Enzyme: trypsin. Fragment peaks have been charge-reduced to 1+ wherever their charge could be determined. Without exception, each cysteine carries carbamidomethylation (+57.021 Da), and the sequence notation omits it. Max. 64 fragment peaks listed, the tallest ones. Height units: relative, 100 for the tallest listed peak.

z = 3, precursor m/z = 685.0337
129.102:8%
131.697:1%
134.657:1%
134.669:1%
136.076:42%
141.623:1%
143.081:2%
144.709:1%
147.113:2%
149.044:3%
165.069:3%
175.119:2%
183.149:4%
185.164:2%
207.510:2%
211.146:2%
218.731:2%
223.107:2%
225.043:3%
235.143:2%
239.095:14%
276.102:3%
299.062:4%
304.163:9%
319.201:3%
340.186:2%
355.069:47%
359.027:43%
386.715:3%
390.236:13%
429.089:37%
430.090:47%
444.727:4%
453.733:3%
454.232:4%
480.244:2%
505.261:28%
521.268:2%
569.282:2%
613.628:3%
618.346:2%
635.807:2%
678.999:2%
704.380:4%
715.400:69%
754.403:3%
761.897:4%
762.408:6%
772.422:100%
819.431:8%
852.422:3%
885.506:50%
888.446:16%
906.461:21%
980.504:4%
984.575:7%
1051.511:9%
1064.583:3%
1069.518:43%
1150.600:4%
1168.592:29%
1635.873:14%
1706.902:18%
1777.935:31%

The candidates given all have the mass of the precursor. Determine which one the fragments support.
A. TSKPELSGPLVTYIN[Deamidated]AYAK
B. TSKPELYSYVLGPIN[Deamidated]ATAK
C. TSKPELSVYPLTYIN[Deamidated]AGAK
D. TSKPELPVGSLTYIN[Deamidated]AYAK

B, TSKPELYSYVLGPIN[Deamidated]ATAK. The matched b and y ions number 1 for A, 15 for B, 1 for C and 1 for D.

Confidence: 99%
Assigned peaks: 147.113 is y1 | 319.201 is y3 | 390.236 is y4 | 505.261 is y5 | 618.346 is y6 | 715.400 is y7 | 772.422 is y8 | 386.715 is y8++ | 885.506 is y9 | 984.575 is y10 | 819.431 is b7 | 906.461 is b8 | 453.733 is b8++ | 1069.518 is b9 | 1168.592 is b10 | 129.102 is y1-H2O | 888.446 is b8-H2O | 444.727 is b8-H2O++ | 1051.511 is b9-H2O | 183.149 is int. PI-CO | 211.146 is int. PI | 340.186 is int. PEL | 136.076 is imm(Y)